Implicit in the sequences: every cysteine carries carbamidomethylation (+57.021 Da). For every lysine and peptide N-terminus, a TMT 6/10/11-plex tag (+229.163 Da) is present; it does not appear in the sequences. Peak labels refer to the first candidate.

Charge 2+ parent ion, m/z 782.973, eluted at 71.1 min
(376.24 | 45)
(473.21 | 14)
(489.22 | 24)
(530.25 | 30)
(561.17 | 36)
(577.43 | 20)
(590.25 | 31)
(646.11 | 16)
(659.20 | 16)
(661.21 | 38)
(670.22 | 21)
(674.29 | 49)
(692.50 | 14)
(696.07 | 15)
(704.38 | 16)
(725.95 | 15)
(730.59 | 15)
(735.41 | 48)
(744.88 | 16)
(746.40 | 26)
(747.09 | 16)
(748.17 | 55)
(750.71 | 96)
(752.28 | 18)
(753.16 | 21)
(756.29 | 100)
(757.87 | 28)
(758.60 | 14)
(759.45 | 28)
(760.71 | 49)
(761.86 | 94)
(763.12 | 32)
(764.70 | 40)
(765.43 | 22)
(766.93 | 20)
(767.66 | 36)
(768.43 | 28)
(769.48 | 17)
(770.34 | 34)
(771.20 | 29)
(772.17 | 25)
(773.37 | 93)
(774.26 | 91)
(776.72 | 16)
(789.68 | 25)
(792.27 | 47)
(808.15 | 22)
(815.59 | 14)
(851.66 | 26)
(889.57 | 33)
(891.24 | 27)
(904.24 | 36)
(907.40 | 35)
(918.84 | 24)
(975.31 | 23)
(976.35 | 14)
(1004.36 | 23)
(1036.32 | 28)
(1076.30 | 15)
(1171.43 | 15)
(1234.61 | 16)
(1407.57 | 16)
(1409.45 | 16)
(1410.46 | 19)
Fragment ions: 376.24 is y1 +K | 489.22 is y2 +L | 590.25 is y3 +T | 661.21 is y4 +A | 792.27 is y5 +M | 891.24 is y6 +V | 1004.36 is y7 +L | 1234.61 is y9 +TE | 561.17 is b3 +TTE | 674.29 is b4 +L | 773.37 is b5 +V | 904.24 is b6 +M | 975.31 is b7 +A | 1076.30 is b8 +T | 1171.43 is b9-H2O | 976.35 is b7 isotope
Call: TTELVMATLK (prob. 99%)
PTMs: only the fixed ones | Formula: C64[13C]8H127N13[15N]2O20S | Share of listed intensity explained: 27% | Bond coverage: 8 of 9 | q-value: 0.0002 | Source protein: Ubiquinol-cytochrome-c reductase complex assembly factor 3 (Uqcc3, Q8K2T4) | Observed mass: 1563.931 Da | Residues whose order the peaks leave open: T2-E3

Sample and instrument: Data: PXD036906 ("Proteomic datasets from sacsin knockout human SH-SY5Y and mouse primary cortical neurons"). The biological source of the sample is Mus musculus. The proteins underwent trypsin digestion. The fragmentation method was CID. Fragment masses are of low resolution, good to about 0.5 m/z.